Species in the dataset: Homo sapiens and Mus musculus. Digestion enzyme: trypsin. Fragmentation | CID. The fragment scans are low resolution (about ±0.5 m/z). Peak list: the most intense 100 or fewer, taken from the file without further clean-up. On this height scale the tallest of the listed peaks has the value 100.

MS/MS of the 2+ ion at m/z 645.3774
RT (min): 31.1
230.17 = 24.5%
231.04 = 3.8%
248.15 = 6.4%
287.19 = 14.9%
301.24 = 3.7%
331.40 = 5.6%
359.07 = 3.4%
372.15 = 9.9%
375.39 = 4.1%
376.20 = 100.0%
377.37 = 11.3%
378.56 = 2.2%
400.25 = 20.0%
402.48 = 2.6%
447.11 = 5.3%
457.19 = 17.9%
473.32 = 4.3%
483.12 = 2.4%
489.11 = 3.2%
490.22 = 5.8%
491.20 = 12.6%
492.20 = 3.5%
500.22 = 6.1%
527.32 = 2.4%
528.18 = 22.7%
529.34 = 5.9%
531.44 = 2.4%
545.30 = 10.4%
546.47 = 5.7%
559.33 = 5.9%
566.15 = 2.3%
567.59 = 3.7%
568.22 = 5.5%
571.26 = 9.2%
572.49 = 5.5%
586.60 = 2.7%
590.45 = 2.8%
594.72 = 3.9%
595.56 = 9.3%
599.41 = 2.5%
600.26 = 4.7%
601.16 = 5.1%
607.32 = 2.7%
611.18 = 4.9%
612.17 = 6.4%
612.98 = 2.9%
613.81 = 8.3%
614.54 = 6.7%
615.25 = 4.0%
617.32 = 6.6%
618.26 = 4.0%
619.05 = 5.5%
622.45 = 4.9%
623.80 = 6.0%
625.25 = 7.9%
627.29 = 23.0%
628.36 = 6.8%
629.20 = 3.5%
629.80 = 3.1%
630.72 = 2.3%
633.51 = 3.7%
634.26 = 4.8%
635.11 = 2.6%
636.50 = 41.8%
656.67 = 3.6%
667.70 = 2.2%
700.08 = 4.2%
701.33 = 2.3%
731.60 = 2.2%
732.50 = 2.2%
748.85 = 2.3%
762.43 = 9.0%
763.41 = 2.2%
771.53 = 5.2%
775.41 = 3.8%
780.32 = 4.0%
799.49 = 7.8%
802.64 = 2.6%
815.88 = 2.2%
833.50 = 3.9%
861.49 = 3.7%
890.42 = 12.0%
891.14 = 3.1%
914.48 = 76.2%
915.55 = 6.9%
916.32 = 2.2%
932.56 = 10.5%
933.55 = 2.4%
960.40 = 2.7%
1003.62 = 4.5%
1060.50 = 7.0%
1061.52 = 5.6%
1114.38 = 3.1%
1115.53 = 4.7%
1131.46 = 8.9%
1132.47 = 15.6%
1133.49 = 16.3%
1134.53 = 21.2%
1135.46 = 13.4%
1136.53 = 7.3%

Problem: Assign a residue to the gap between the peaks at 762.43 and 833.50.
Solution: The match is alanine (A): gap 71.07, residue mass 71.04.

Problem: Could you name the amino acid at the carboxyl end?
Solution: Lysine, symbol K.

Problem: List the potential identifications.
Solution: (tmt)-GLGADGVDK(tmt)
Est. probability: 99%
Other contenders: none in contention

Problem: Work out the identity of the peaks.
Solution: b1 (287.19) | a2 (372.15) | y1 (376.20) | y1 iso1 (377.37) | b2 (400.25) | b3 (457.19) | y2 (491.20) | y2 iso1 (492.20) | b4 (528.18) | b4 iso1 (529.34) | y3 (590.45) | b5-H2O (625.25) | precursor-H2O^2 (636.50) | y5 (762.43) | y5 iso1 (763.41) | b7 (799.49) | y6 (833.50) | y7 (890.42) | b8 (914.48) | b8 iso1 (915.55) | y8 (1003.62)

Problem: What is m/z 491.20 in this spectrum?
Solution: For m/z 491.20, the assignment is y2: the last 2 residues (DK), charge 1+.